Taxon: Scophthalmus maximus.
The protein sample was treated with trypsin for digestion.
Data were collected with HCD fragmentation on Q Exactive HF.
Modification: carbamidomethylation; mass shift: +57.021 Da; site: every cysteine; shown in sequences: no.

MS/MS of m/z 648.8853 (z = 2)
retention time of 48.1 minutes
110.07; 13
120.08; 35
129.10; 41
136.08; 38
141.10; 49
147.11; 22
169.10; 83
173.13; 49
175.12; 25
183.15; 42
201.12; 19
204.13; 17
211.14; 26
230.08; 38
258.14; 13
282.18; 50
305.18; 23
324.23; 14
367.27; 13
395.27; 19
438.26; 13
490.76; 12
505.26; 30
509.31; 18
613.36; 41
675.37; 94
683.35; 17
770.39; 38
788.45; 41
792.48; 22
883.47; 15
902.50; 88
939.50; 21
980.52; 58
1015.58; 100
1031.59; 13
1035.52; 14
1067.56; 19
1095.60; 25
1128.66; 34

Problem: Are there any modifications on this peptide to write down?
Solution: No, nothing to report.

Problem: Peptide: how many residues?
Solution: 13 amino acid residues.

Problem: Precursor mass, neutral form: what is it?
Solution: Neutral mass: 1295.756 Da; formula: (m/z − 1.00728) × 2.

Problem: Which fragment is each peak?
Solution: y1 +K at 147.11, y2 +G at 204.13, y3 +T at 305.18, y5 +AE at 505.26, y7 +GI at 675.37, y8 +I at 788.45, y9 +N at 902.50, y10 +L at 1015.58, y11 +I at 1128.66, y12++ +P at 613.36, b2 +AP at 169.10, b3 +I at 282.18, b4 +L at 395.27, b5 +N at 509.31, y1-H2O at 129.10, a2 at 141.10, a4 at 367.27, int. PI-CO at 183.15, int. PI at 211.14, int. PIL at 324.23

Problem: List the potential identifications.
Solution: APILNIGIAETGK
Match confidence: good
Probable second peptide in the scan: NDSPLSYMTLR (2+, m/z 648.81): y1 at 175.12, b2 at 230.08, y5 at 683.35, y6 at 770.39, y7 at 883.47, y8 at 980.52, y9 at 1067.56